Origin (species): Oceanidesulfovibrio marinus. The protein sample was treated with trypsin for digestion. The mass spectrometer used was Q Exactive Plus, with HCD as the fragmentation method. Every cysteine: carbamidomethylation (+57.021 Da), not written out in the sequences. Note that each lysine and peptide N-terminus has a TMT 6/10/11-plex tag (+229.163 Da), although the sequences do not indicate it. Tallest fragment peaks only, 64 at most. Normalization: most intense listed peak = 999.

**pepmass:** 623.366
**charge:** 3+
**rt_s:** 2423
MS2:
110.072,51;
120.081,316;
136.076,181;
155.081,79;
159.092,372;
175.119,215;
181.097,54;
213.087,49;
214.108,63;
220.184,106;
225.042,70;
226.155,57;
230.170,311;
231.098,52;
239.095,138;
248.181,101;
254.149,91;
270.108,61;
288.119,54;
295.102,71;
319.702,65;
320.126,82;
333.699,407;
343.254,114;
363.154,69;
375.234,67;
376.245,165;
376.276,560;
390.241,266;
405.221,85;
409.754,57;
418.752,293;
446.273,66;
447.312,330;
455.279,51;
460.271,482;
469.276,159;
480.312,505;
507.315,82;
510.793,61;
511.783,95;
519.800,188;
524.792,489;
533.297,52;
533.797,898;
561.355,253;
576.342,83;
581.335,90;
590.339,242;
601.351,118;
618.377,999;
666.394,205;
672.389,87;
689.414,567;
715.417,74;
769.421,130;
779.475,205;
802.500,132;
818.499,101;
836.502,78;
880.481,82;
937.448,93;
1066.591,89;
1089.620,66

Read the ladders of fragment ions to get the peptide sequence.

The precursor at m/z 623.366, charge 3+, has a neutral mass of 1867.076 Da.

y series from the C-terminal end, starting value H2O + H+ (19.018):
y1 376.276: +357.258 = K(+229.16)
y2 447.312: +71.036 = A
y3 561.355: +114.043 = N
y4 618.377: +57.022 = G
y5 689.414: +71.037 = A
y6 802.500: +113.086 = L/I
From the end of the y ladder to the whole peptide (MH+): 1065.58 = a stretch that the mass alone does not identify

b series, reading in from the N-terminus, initial value a proton (1.007):
b1 343.254: +342.247 = L/I with the terminal +229.16
b2 480.312: +137.058 = H
b3 666.394: +186.082 = W
b4 779.475: +113.081 = L/I
b5 836.502: +57.027 = G
b7 1066.591: +230.089 = tentatively E + T, or M + V, order unknown

Putting the steps together: LHWLG[230.089 Da]LAGNAK. This is not a full sequence. Mass does not tell L from I, so L stands for either.

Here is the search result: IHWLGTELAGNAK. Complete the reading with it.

230.089 Da is TE, whose residues add up to 230.090.
The whole peptide comes to 1867.072 Da, against 1867.076 measured.

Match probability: 99%
Assignments: 376.276 is y1 | 447.312 is y2 | 561.355 is y3 | 618.377 is y4 | 689.414 is y5 | 802.500 is y6 | 343.254 is b1 | 480.312 is b2 | 666.394 is b3 | 333.699 is b3²⁺ | 779.475 is b4 | 390.241 is b4²⁺ | 836.502 is b5 | 418.752 is b5²⁺ | 469.276 is b6²⁺ | 1066.591 is b7 | 533.797 is b7²⁺ | 590.339 is b8²⁺ | 601.351 is y4-NH3 | 672.389 is y5-NH3 | 460.271 is b6-H2O²⁺ | 524.792 is b7-H2O²⁺ | 581.335 is b8-H2O²⁺ | 213.087 is int TE-H2O | 231.098 is int TE | 270.108 is int GTE-H2O | 288.119 is int GTE | 110.072 is H immonium | 159.092 is W immonium | 230.170 is tag ion